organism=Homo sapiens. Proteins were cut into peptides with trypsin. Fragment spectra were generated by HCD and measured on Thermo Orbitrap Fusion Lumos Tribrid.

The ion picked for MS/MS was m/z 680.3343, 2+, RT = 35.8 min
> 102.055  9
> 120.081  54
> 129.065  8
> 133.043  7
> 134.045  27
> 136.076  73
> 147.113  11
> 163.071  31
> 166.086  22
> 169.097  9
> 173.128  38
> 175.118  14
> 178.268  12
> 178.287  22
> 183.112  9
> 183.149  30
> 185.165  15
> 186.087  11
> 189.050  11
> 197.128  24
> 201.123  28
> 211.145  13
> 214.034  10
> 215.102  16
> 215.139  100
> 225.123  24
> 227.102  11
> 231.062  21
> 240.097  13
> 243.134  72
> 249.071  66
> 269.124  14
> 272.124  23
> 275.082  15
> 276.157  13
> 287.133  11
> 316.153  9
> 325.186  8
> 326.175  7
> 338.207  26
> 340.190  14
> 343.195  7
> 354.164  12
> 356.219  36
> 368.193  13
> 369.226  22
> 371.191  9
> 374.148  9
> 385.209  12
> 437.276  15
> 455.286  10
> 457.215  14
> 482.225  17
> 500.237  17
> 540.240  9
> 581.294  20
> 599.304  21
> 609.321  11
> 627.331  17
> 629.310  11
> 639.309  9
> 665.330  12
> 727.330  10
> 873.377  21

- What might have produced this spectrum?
  EILVGDVGQTVDD (firm)

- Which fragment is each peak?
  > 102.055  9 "a1"
> 120.081  54 "?"
> 129.065  8 "?"
> 133.043  7 "?"
> 134.045  27 "y1"
> 136.076  73 "?"
> 147.113  11 "?"
> 163.071  31 "?"
> 166.086  22 "?"
> 169.097  9 "?"
> 173.128  38 "?"
> 175.118  14 "?"
> 178.268  12 "?"
> 178.287  22 "?"
> 183.112  9 "?"
> 183.149  30 "?"
> 185.165  15 "?"
> 186.087  11 "?"
> 189.050  11 "?"
> 197.128  24 "?"
> 201.123  28 "?"
> 211.145  13 "?"
> 214.034  10 "?"
> 215.102  16 "?"
> 215.139  100 "a2"
> 225.123  24 "b2-H2O"
> 227.102  11 "?"
> 231.062  21 "y2-H2O"
> 240.097  13 "?"
> 243.134  72 "b2"
> 249.071  66 "y2"
> 269.124  14 "internal-GQT-H2O"
> 272.124  23 "internal-VGD"
> 275.082  15 "?"
> 276.157  13 "?"
> 287.133  11 "internal-GQT"
> 316.153  9 "?"
> 325.186  8 "?"
> 326.175  7 "?"
> 338.207  26 "b3-H2O"
> 340.190  14 "?"
> 343.195  7 "?"
> 354.164  12 "?"
> 356.219  36 "b3"
> 368.193  13 "?"
> 369.226  22 "?"
> 371.191  9 "internal-VGDV"
> 374.148  9 "?"
> 385.209  12 "internal-LVGD"
> 437.276  15 "b4-H2O"
> 455.286  10 "b4"
> 457.215  14 "?"
> 482.225  17 "?"
> 500.237  17 "?"
> 540.240  9 "?"
> 581.294  20 "?"
> 599.304  21 "?"
> 609.321  11 "b6-H2O"
> 627.331  17 "b6"
> 629.310  11 "?"
> 639.309  9 "?"
> 665.330  12 "?"
> 727.330  10 "?"
> 873.377  21 "?"

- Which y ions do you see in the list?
  y1 and y2.

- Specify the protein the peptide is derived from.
  Cofilin-1 (CFL1, P23528), residues 54 to 66.